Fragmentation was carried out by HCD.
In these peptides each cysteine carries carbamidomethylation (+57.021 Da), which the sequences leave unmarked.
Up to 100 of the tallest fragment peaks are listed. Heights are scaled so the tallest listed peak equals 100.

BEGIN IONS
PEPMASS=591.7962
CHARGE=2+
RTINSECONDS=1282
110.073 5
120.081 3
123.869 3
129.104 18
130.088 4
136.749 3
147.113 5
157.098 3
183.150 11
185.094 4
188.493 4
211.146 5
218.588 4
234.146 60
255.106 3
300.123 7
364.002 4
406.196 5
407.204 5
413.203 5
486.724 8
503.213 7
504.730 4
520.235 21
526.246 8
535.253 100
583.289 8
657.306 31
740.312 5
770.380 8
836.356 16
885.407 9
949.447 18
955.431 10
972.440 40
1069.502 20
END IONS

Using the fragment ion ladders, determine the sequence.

Precursor m/z 591.7962 at 2+ works out to 1181.578 Da neutral mass.

y ladder, read from the C-terminal end, beginning with water plus a proton (19.018):
y1 147.113: +128.095 = K
y2 234.146: +87.033 = S
y4 406.196: +172.050 = a gap that may be D + G (this step gives no order)
y5 520.235: +114.039 = N
y6 657.306: +137.071 = H
y7 770.380: +113.074 = L/I
y8 885.407: +115.027 = D
y9 972.440: +87.033 = S
y10 1069.502: +97.062 = P
Whole peptide (MH+) minus the last y ion: 113.08 = L/I

b series (read from the N-terminus; start 1.007, a proton):
b2 211.146: +210.139 = a gap that may be L/I + P (this step gives no order)
b4 413.203: +202.057 = a gap that may be D + S (this step gives no order)
b(n) 949.447: +536.244 = an open gap
Going from the last b ion to the whole peptide (MH+ minus water): 215.13 = a gap that may be K + S (this step gives no order)

These singly charged ions give only part of the sequence: LPSDLHN[172.050]SK. Read L as L or I.

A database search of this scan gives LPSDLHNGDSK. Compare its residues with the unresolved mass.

GD weighs 172.048, for the gap of 172.050.
The peptide's calculated mass is 1181.568 Da.

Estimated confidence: 99%
Peak identities: 110.073 immonium H, 129.104 y1-H2O, 130.088 y1-NH3, 147.113 y1, 157.098 internal PS-CO, 183.150 a2, 185.094 internal PS, 211.146 b2, 234.146 y2, 406.196 y4, 413.203 b4, 486.724 y9++, 503.213 y5-NH3, 520.235 y5, 526.246 y10-H2O++, 535.253 y10++, 583.289 prec-NH3++, 657.306 y6, 770.380 y7, 885.407 y8, 949.447 b9, 972.440 y9, 1069.502 y10